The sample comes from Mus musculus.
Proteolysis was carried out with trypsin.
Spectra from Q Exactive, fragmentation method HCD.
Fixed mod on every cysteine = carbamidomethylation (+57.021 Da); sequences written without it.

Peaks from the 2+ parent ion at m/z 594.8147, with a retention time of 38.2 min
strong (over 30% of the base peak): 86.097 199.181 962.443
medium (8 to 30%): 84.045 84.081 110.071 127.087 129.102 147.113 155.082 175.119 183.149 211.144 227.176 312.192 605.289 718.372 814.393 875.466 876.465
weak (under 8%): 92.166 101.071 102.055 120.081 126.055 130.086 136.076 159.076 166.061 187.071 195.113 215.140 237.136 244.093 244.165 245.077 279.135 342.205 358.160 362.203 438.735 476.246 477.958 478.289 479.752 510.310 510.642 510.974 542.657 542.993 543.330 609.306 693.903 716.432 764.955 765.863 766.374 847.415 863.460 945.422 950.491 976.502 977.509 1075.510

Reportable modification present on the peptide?
None to report.

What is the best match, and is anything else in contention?
LIDELENSQK
Match confidence: near certain, 99%

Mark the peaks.
147.113 y(1); 362.203 y(3); 476.246 y(4); 605.289 y(5); 718.372 y(6); 847.415 y(7); 962.443 y(8); 227.176 b(2); 342.205 b(3); 129.102 y(1)-H2O; 130.086 y(1)-NH3; 945.422 y(8)-NH3; 199.181 a(2); 244.093 internal-EN; 245.077 internal-DE; 358.160 internal-IDE; 84.045 imm E-H2O; 84.081 imm K-NH3; 86.097 imm L/I; 101.071 imm Q; 102.055 imm E